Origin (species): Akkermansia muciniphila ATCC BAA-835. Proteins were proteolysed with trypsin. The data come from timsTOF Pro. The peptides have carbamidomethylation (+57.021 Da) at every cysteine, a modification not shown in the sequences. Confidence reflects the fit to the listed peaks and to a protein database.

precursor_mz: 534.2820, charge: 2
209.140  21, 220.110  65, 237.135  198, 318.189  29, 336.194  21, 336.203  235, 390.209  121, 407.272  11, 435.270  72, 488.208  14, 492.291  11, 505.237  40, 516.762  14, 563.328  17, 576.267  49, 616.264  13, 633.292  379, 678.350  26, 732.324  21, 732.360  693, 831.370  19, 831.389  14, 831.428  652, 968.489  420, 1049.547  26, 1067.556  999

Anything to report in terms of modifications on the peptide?
No modifications to list.

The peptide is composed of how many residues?
Peptide length = 11 residues.

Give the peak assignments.
y4 (390.209), y5 +D (505.237), y6 +A (576.267), y7 +G (633.292), y8 +V (732.360), y9 +V (831.428), y10 +H (968.489), b2 +VH (237.135), b3 +V (336.203), b4 +V (435.270), b5 +G (492.291), b6 +A (563.328), b7 +D (678.350), y5-NH3 (488.208), y7-NH3 (616.264), b3-H2O (318.189), a2 (209.140), a4 (407.272), parent (1067.556)

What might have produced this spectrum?
VHVVGADGTGR
Reliability: 0.99